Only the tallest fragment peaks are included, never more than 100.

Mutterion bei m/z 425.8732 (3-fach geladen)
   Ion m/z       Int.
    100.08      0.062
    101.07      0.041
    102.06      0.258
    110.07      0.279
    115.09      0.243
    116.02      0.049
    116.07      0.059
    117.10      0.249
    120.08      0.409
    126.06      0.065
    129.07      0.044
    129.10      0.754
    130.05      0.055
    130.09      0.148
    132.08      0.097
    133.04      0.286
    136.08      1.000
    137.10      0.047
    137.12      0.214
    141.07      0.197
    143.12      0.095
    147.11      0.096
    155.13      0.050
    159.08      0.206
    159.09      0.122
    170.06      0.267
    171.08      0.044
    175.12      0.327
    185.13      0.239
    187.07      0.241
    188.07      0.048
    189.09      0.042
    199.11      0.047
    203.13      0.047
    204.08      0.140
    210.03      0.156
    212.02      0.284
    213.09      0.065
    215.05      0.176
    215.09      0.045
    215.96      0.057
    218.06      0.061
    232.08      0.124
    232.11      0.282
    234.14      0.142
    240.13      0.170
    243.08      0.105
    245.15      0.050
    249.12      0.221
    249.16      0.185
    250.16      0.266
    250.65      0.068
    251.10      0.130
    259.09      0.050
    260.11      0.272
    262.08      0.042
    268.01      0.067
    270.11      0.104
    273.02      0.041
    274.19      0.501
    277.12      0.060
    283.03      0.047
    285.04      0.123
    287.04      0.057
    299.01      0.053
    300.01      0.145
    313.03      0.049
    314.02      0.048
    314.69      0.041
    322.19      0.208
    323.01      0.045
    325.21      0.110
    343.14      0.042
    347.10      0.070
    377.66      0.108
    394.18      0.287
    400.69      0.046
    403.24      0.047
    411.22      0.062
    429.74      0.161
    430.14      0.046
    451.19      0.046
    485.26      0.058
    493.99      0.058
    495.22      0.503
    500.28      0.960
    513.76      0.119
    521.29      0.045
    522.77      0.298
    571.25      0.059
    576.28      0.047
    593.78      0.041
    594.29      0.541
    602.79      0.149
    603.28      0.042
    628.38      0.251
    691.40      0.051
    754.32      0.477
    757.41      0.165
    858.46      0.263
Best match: AC(+57.02)GETEKPEVR, almost certain, 99%
Mods: carbamidomethylation on C2; Formula: C51H86N16O20S; Theoretical neutral mass: 1274.5925 Da; Precursor mass error: +4.1 ppm; Explained intensity: 27%; Bonds covered: 9 of 10; From protein: Microtubule-actin cross-linking factor 1, isoforms 6/7 (MACF1, O94854); Organism: Homo sapiens
Identified fragments: imm. E (102.06) | imm. C(cam) (133.04) | y1 (175.12) | a2 (204.08) | b2 (232.08) | y4^2 (250.65) | y2 (274.19) | y5^2 (314.69) | internal C(+57.02)GE (347.10) | y3 (403.24) | y7^2 (429.74) | y8-18^2 (485.26) | y4 (500.28) | y9-18^2 (513.76) | y9^2 (522.77) | y10-18^2 (593.78) | y10^2 (602.79) | y5 (628.38) | y6 (757.41) | y7 (858.46)

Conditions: Organism: Homo sapiens. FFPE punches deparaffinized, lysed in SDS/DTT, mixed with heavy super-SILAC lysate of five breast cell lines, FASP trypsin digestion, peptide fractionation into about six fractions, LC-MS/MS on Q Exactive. Experimental condition: material: breast tumour tissue (FFPE) spiked with super-SILAC mix. Precursor fragmentation: HCD.